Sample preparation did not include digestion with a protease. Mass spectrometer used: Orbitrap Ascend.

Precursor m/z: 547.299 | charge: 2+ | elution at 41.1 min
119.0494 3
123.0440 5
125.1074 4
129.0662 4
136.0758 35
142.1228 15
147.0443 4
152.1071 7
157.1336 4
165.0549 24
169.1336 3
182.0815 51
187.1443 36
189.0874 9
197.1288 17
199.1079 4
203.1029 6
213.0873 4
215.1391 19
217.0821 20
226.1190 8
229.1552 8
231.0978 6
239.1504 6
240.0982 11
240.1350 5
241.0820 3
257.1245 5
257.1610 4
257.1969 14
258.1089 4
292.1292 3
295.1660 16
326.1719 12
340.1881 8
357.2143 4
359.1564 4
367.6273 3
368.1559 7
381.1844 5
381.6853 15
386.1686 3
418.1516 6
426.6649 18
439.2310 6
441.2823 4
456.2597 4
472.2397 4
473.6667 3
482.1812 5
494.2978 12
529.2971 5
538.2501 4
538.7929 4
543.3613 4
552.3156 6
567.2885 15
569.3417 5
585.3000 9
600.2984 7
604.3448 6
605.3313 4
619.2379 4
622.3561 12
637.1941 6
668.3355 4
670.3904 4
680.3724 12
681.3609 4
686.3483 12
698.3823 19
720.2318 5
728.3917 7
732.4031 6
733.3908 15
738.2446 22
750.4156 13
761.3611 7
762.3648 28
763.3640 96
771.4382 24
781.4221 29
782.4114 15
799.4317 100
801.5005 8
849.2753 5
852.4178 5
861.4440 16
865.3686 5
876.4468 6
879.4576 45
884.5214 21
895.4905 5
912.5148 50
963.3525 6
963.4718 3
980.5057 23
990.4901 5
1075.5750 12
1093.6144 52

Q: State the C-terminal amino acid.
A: Tyrosine, written Y.

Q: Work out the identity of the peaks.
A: y(1) (182.0815) | y(2) (295.1660) | y(4) (494.2978) | y(5) (622.3561) | y(6) (750.4156) | y(7) (879.4576) | y(8) (980.5057) | b(2) (215.1391) | b(4) (472.2397) | b(5) (600.2984) | b(6) (728.3917) | b(7) (799.4317) | b(8) (912.5148) | y(5)-NH3 (605.3313) | y(6)-NH3 (733.3908) | y(7)-H2O (861.4440) | y(8)-NH3 (963.4718) | b(2)-H2O (197.1288) | b(3)-H2O (326.1719) | b(7)-H2O (781.4221) | b(7)-NH3 (782.4114) | b(8)-NH3 (895.4905) | a(2) (187.1443) | a(7) (771.4382) | a(8) (884.5214) | TE-CO internal (203.1029) | TE-H2O internal (213.0873) | TE internal (231.0978) | EQ-H2O internal (240.0982) | QQ internal (257.1245) | QK internal (257.1610) | EQ internal (258.1089) | TEQ internal (359.1564) | EQQ-H2O internal (368.1559) | EQQ internal (386.1686) | QKAL internal (441.2823) | QQKA internal (456.2597) | imm(Y) (136.0758)

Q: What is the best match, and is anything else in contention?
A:
1. LTEQQKALY (confidence 0.99)

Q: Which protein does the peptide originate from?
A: Pogo transposable element with KRAB domain (POGK, Q9P215), residues 64 to 72.

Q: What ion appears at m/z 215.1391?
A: The identity of the m/z 215.1391 peak is b(2): the first 2 residues (LT), charge 1+.

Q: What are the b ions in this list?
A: b2, b4, b5, b6, b7 and b8.